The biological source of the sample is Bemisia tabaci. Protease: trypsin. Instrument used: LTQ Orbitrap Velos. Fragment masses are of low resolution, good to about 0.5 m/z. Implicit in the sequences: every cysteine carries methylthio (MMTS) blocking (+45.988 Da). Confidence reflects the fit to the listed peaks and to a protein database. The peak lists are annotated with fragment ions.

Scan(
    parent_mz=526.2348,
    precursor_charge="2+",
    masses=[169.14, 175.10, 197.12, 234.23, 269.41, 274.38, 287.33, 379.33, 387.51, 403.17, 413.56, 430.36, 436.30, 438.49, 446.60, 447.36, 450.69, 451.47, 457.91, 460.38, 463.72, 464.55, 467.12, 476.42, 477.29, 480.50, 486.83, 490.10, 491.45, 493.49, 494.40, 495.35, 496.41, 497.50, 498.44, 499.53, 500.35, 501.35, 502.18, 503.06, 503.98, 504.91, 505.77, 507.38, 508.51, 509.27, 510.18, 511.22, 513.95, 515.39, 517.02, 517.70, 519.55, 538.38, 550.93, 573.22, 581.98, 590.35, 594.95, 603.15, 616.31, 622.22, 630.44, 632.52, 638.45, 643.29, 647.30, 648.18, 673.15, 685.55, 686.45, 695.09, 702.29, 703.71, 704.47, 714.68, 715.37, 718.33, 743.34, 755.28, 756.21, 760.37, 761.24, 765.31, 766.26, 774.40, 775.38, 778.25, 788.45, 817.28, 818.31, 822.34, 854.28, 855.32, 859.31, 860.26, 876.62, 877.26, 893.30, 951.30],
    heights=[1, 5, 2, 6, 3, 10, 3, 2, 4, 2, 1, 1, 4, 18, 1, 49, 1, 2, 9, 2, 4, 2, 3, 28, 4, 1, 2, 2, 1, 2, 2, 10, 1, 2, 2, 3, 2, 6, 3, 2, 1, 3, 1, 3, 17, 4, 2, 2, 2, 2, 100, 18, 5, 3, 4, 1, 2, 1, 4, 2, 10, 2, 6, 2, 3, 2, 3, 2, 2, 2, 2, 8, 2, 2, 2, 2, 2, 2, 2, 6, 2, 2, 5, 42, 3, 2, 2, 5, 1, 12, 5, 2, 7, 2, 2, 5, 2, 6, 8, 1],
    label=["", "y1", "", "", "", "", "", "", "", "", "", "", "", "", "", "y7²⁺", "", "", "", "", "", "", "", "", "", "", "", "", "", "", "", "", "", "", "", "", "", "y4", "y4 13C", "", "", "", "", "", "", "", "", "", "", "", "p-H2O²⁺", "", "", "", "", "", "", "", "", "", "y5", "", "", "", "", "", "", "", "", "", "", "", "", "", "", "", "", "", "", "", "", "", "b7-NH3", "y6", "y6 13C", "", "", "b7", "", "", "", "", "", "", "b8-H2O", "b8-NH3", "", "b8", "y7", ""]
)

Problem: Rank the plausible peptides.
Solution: GTQCDNIVR
Estimated probability: 99%

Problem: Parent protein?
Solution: UMP-CMP kinase (BEMITA_LOCUS673, A0A9P0G1F3), residues 37 to 45.